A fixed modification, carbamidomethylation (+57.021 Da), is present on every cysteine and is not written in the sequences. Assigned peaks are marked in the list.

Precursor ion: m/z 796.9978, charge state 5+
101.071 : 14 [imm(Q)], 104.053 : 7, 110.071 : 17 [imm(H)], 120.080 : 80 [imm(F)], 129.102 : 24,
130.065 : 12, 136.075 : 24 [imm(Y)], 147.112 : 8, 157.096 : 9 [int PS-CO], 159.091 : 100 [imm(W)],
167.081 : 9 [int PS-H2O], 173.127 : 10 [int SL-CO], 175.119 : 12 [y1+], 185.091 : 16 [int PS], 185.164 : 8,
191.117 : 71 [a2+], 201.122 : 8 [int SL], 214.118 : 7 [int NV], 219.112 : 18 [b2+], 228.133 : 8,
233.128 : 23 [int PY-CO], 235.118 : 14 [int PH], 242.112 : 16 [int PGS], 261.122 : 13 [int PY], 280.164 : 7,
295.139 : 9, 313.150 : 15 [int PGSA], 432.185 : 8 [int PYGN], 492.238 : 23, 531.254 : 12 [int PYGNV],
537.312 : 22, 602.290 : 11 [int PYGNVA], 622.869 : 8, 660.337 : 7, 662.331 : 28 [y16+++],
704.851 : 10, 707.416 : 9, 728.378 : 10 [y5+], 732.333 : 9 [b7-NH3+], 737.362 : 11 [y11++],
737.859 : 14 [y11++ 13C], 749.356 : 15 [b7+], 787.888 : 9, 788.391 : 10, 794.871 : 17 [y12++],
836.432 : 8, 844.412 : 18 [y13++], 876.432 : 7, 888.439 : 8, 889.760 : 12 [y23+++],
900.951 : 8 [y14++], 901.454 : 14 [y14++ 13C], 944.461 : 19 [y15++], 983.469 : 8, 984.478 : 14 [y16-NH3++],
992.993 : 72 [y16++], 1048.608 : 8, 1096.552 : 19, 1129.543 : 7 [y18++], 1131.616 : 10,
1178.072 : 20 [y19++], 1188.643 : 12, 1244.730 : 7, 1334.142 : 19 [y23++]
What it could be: {"AFPYGNVAFPHLPGSAPSWPSLVDTSKQWDYYARR": "high, 90%"}
Chemical formula: C187H262N48O50
Mass error: +2.3 ppm
Intensity explained: 75%
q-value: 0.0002
From protein: Pre-mRNA 3'-end-processing factor FIP1 (FIP1L1, Q6UN15)
Protein positions: 423-457
Order taken from the database: A1-F2, P3-V7, A8-L12, P13-A16, S18-W19, T25-D30, Y31-R34

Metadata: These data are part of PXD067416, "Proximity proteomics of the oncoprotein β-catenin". Sample organism: Homo sapiens. The sample: strain: HEK293T; material: cells, streptavidin pull-down of biotinylated proteins; treatment: biotin; dose: 500 µM biotin; time: 3 h biotin labelling; medium: DMEM with 10% fetal bovine serum. enzyme=trypsin. Recorded with HCD fragmentation (instrument: LTQ Orbitrap Velos).